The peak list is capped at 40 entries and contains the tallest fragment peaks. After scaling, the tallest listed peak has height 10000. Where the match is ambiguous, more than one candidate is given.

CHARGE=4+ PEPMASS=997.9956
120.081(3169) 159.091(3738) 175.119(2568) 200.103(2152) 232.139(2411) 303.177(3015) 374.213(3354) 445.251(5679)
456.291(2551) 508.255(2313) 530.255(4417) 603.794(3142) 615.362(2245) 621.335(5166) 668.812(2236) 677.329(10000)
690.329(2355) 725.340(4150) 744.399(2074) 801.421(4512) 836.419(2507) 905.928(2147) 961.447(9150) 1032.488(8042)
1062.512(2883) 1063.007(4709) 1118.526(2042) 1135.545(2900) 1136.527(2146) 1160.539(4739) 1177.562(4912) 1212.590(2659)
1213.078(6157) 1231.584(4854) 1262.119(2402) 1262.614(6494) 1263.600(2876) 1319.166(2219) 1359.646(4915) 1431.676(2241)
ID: HQELLSQQQNFIVATQSVQSFLDQHSHNLTPEER, 90%
Precursor error: +1.7 ppm | Intensity explained: 41% | Bonds covered: 11 of 33 | Source protein: Microtubule-actin cross-linking factor 1, isoforms 1/2/3/4 (Macf1, Q9QXZ0) | Protein positions: 3778-3811
Marked peaks: 120.081 -> imm F, 175.119 -> y1, 508.255 -> b4, 530.255 -> y4, 603.794 -> b10++, 621.335 -> b5, 668.812 -> b11-NH3++, 677.329 -> b11++, 744.399 -> y6, 836.419 -> b7, 1062.512 -> y18++, 1063.007 -> y18++ 13C, 1212.590 -> y21++, 1213.078 -> y21++ 13C, 1262.119 -> y22++, 1262.614 -> y22++ 13C
Likely interfering peptide: LHQGAEELGAEWGALAGAAQAC[Carbamidomethyl]GEAVAAAGR, 3+, precursor 998.15. Ions: 232.139 -> y2, 303.177 -> y3, 374.213 -> y4, 445.251 -> y5, 615.362 -> y7, 801.421 -> y9, 961.447 -> y10, 1032.488 -> y11, 1135.545 -> b11, 1160.539 -> y12, 1231.584 -> y13, 1359.646 -> y15

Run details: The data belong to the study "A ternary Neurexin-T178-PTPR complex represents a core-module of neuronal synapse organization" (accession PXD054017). Species listed for the study: Mus musculus and Rattus norvegicus. Conditions of this sample: material: brain membrane fraction; treatment: none (input membranes); method: Q Exactive HF-X, HCD top25. Digestion protease: trypsin. The peptide ions were fragmented by HCD.